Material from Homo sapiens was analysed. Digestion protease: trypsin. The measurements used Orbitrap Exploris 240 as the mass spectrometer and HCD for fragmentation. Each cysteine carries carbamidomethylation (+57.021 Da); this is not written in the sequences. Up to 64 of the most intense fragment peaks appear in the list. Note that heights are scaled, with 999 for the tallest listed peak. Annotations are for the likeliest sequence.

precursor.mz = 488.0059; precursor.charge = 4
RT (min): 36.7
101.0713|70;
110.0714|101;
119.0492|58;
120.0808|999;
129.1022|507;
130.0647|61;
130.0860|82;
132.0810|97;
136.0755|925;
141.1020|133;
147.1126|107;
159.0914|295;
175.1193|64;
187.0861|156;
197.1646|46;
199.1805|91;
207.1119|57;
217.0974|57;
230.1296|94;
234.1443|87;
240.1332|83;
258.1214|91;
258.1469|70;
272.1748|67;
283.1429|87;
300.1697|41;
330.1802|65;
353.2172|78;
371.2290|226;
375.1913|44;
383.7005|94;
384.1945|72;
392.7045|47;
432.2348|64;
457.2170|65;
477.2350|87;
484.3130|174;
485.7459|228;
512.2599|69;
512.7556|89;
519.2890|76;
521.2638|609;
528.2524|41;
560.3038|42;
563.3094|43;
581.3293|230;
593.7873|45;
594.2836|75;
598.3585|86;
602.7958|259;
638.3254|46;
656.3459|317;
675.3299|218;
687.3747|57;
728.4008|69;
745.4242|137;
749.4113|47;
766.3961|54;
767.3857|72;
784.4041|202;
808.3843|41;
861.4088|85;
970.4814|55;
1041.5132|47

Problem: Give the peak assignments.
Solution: 147.1126 -> y1; 234.1443 -> y2; 519.2890 -> y4; 656.3459 -> y5; 784.4041 -> y6; 392.7045 -> y6++; 970.4814 -> y7; 485.7459 -> y7++; 1041.5132 -> y8; 521.2638 -> y8++; 602.7958 -> y9++; 258.1469 -> b2; 371.2290 -> b3; 484.3130 -> b4; 598.3585 -> b5; 745.4242 -> b6; 129.1022 -> y1-H2O; 130.0860 -> y1-NH3; 766.3961 -> y6-H2O; 767.3857 -> y6-NH3; 383.7005 -> y6-H2O++; 384.1945 -> y6-NH3++; 477.2350 -> y7-NH3++; 512.2599 -> y8-H2O++; 512.7556 -> y8-NH3++; 593.7873 -> y9-H2O++; 594.2836 -> y9-NH3++; 240.1332 -> b2-H2O; 353.2172 -> b3-H2O; 581.3293 -> b5-NH3; 728.4008 -> b6-NH3; 230.1296 -> int. AW-CO; 258.1214 -> int. AW; 101.0713 -> Imm-Q; 110.0714 -> Imm-H; 120.0808 -> Imm-F; 136.0755 -> Imm-Y; 159.0914 -> Imm-W

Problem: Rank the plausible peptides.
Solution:
- KELLNFYAWQHRESK: near certain